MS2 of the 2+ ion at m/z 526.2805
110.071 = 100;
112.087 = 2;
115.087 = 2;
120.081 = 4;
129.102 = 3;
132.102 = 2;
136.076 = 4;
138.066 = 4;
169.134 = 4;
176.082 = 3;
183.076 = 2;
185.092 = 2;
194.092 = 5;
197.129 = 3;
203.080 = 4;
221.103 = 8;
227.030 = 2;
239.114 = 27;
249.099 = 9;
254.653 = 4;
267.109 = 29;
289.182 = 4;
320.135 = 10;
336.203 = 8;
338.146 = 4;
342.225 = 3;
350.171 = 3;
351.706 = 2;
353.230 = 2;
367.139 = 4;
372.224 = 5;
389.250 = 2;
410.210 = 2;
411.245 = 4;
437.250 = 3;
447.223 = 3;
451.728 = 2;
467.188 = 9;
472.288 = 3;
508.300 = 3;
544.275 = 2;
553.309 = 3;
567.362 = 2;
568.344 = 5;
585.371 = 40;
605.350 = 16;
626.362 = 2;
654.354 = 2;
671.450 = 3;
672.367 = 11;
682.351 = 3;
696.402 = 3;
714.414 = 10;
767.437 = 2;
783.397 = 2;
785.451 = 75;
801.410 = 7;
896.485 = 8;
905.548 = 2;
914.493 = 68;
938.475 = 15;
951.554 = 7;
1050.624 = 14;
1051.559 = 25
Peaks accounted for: imm H (110.071), y7 (785.451), y8 (914.493), y5 (585.371), b2 (267.109), a2 (239.114), prec (1051.559), y6 (714.414), b3-H2O (320.135), b4 (467.188), b2-H2O (249.099), y8-H2O (896.485), y5-NH3 (568.344), y3-NH3 (372.224), b3 (338.146), int. PV-CO (169.134), int. PV (197.129), y6-H2O (696.402), y1 (132.102), b7++ (410.210), y3 (389.250), b8-H2O++ (451.728), imm R-NH3 (112.087), int. PVR (353.230), y5-H2O (567.362), y7-H2O (767.437)
Putative peptide: HEAEPVRTL (0.99)
PTMs: none
Elemental formula: C45H74N14O15
Calculated monoisotopic mass: 1050.5458 Da
Mass error: +0.6 ppm
Matched intensity: 72%
Backbone bonds with an ion: 7 of 8
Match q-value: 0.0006
Neutral mass: 1050.546 Da

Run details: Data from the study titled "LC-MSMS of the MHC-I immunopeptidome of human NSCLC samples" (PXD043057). Organism(s): Homo sapiens. Conditions of this sample: material: lung tumor tissue; clinical group: non-small cell lung carcinoma; extract: MHC class I immunoprecipitation (W6/32), eluted peptides. Sample preparation did not include digestion with a protease. Instrument for these spectra: orbitrap.